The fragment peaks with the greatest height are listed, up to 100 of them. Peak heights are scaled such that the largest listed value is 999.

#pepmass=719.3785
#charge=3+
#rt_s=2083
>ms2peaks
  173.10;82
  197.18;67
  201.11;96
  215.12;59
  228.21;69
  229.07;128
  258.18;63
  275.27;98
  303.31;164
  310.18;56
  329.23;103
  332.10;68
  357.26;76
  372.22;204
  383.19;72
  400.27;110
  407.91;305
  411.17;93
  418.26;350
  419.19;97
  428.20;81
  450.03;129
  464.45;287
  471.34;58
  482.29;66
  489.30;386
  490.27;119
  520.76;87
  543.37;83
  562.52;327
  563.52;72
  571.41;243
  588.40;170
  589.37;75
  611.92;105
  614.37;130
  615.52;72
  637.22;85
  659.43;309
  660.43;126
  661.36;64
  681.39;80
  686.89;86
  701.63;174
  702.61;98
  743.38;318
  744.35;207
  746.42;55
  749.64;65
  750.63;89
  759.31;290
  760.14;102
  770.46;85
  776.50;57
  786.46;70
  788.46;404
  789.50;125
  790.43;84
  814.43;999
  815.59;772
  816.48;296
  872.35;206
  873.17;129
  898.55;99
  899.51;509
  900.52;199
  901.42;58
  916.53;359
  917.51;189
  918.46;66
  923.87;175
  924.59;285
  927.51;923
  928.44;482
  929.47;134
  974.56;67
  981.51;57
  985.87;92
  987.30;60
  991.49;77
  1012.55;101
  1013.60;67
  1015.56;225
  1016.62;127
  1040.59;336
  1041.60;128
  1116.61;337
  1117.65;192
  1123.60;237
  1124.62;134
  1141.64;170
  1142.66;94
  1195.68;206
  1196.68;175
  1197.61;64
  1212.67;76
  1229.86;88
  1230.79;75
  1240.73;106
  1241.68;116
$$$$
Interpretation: RAEGEAEAIITVQEAVAN[+0.9840]GVK - very strong, 98%
Modifications: deamidation on N18
Chemical formula: C91H154N26O34
Intensity explained: 60%
Neutral mass: 2155.114 Da
Stretches of unproven order: R1-E3, G4-E5, G19-K21
Annotation: 303.31 y3, 418.26 y4, 489.30 y5, 588.40 y6, 659.43 y7, 788.46 y8, 916.53 y9, 1015.56 y10, 1116.61 y11, 1229.86 y12, 357.26 b3, 543.37 b5, 614.37 b6, 743.38 b7, 372.22 b7++, 814.43 b8, 407.91 b8++, 464.45 b9++, 1040.59 b10, 520.76 b10++, 1141.64 b11, 1240.73 b12, 749.64 b14++, 400.27 y4-H2O, 471.34 y5-H2O, 770.46 y8-H2O, 898.55 y9-H2O, 1123.60 b11-H2O, 562.52 b11-H2O++, 611.92 b12-H2O++, 329.23 a3, 786.46 a8, 571.41 b11++ or y6-NH3, 899.51 y9-NH3 or a9, 927.51 b9 or b18++, 419.19 y4 13C, 490.27 y5 13C, 589.37 y6 13C, 660.43 y7 13C, 789.50 y8 13C, 917.51 y9 13C, 1016.62 y10 13C, 1041.60 b10 13C, 1117.65 y11 13C, 1124.62 b11-H2O 13C, 1142.66 b11 13C, 1230.79 y12 13C

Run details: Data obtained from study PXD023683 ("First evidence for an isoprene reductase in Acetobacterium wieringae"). Experimental condition: organism: enrichment culture (Acetobacterium wieringae and Comamonas sp.); material: cells; medium: H2/bicarbonate minimal medium; treatment: isoprene; time: 10 days. Proteolysis: trypsin. Mass spectrometer: Orbitrap Fusion Lumos. Fragmentation method: HCD. MS2 resolution: low (0.5 m/z tolerance).